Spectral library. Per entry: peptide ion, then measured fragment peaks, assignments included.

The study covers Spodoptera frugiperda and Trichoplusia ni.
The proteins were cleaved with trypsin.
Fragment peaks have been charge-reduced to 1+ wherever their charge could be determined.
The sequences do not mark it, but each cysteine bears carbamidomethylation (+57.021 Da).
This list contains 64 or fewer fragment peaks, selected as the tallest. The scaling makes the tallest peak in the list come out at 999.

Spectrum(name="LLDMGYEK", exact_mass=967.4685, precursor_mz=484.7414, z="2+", peaks=[(120.081, 201), (129.102, 38, "y1-H2O"), (130.086, 19, "y1-NH3"), (136.076, 53, "imm(Y)"), (147.113, 55, "y1"), (171.077, 13), (175.119, 37), (193.097, 23, "internal GY-CO"), (199.181, 515, "a2"), (216.098, 32), (219.080, 28, "internal DM-CO"), (219.149, 276), (221.093, 32, "internal GY"), (221.129, 17), (227.176, 102, "b2"), (232.140, 50), (240.135, 34), (247.076, 37, "internal DM"), (247.145, 81), (249.123, 16), (258.145, 86, "y2-H2O"), (276.155, 133, "y2"), (293.114, 16, "internal YE"), (304.097, 131, "internal DMG"), (329.182, 35), (342.203, 62, "b3"), (350.135, 17, "internal GYE"), (352.133, 16, "internal MGY"), (378.178, 15), (395.205, 109), (416.721, 16), (426.721, 72), (427.213, 13), (439.167, 47), (439.222, 65, "y3"), (467.160, 61, "internal DMGY"), (468.256, 17), (476.255, 20), (481.177, 17, "internal MGYE"), (496.241, 193, "y4"), (508.287, 95), (596.205, 33), (605.304, 29), (622.332, 170), (627.281, 314, "y5"), (679.353, 19), (705.365, 17), (706.359, 35), (723.380, 666), (724.278, 13), (725.284, 31, "y6-NH3"), (733.364, 55), (734.350, 20), (742.308, 999, "y6"), (852.441, 62), (853.420, 18), (855.393, 435, "y7"), (870.448, 214)])
P(correct): 99%

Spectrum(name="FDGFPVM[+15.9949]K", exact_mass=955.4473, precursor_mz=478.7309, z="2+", peaks=[(120.081, 999, "imm(F)"), (129.102, 46, "y1-H2O"), (130.086, 31, "y1-NH3"), (136.076, 28), (147.113, 54, "y1"), (156.077, 11), (169.134, 38, "internal PV-CO"), (175.089, 23), (175.120, 30), (177.102, 42), (178.235, 32), (185.164, 12), (187.145, 12), (191.118, 62), (197.129, 60, "internal PV"), (212.139, 12), (217.097, 192), (223.156, 15), (230.150, 92, "y2-CH4SO"), (235.108, 298, "a2"), (253.094, 33), (259.141, 29), (263.103, 309, "b2"), (276.137, 30, "y2-H2O"), (281.088, 26), (294.148, 260, "y2"), (298.177, 35), (302.151, 31, "internal GFP"), (320.124, 276, "b3"), (344.164, 156, "internal PVM[+15.9949]"), (348.166, 42), (361.199, 32), (362.175, 39), (366.178, 208), (393.218, 50, "y3"), (417.182, 12), (421.187, 143), (426.271, 450, "y4-CH4SO"), (439.198, 53), (450.248, 11), (451.267, 27), (472.264, 13), (490.270, 753, "y4"), (548.258, 13), (573.342, 13, "y5-CH4SO"), (630.362, 266, "y6-CH4SO"), (637.343, 46, "y5"), (694.360, 256, "y6"), (727.377, 13), (745.389, 264, "y7-CH4SO"), (809.386, 235, "y7")])
P(correct): 99%